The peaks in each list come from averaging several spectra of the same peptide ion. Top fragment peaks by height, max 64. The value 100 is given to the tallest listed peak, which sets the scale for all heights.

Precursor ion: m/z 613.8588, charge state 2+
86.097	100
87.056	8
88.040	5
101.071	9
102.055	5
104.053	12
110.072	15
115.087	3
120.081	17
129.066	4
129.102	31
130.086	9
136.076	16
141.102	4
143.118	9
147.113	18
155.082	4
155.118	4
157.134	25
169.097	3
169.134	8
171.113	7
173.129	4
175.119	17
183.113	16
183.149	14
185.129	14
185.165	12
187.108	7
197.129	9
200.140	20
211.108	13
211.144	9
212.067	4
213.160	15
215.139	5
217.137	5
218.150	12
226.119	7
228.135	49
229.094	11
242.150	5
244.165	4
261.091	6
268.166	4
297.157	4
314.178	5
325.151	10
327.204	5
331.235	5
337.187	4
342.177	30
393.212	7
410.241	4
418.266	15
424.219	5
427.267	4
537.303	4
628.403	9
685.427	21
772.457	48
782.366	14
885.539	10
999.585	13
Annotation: 147.11 = y1+ +K, 218.15 = y2+ +A, 331.24 = y3+ +I, 418.27 = y4+ +S, 628.40 = y6+ +PI, 685.43 = y7+ +G, 772.46 = y8+ +S, 885.54 = y9+ +L, 999.59 = y10+ +N, 228.14 = b2+ +LN, 342.18 = b3+ +N, 129.10 = y1-H2O+, 130.09 = y1-NH3+, 211.11 = b2-NH3+, 325.15 = b3-NH3+, 200.14 = a2+, 155.08 = internal GP, 157.13 = internal IA-CO, 183.15 = internal PI-CO, 185.13 = internal IA, 211.14 = internal PI, 229.09 = internal NN, 268.17 = internal GPI, 86.10 = L/I immonium, 87.06 = N immonium
Rank 1: LNNLSGPISIAK
Probability correct: 0.99
Monoisotopic mass: 1225.7030 Da; Stretches of unproven order: L1-N2, P7-I8

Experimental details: The analysed material came from Escherichia coli. The experiment used HCD for fragmentation.